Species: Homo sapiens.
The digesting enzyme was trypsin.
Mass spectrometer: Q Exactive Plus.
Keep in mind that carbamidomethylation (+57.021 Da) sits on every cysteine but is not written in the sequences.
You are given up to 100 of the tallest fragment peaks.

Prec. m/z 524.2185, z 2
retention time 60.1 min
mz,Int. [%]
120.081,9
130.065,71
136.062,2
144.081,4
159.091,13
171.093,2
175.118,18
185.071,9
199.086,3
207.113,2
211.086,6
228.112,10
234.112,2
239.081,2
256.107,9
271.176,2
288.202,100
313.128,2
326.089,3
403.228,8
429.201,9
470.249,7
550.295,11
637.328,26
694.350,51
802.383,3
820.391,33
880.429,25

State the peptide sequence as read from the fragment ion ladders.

The precursor ion (m/z 524.2185, charge 2+) has a neutral mass of 1046.422 Da.

Here is the y series, read from the C-terminus and starting from water plus a proton (19.018):
y1 175.118: +156.100 = R
y2 288.202: +113.084 = L/I
y3 403.228: +115.026 = D
y4 550.295: +147.067 = F
y5 637.328: +87.033 = S
y6 694.350: +57.022 = G
y7 880.429: +186.079 = W
Mass difference, last y ion to MH+: 167.00 = S(+79.97)

Peptide matched to the spectrum: S(ph)WGSFDLR, computed mass 1046.422 Da. Telling L from I takes more than these masses.

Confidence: 0.99
Assigned peaks: [(288.202, "y2"), (694.350, "y6"), (637.328, "y5"), (880.429, "y7"), (175.118, "y1"), (159.091, "Imm-W"), (550.295, "y4"), (120.081, "Imm-F"), (256.107, "b2-H3PO4"), (403.228, "y3"), (326.089, "a2"), (271.176, "y2-NH3"), (313.128, "b3-H3PO4")]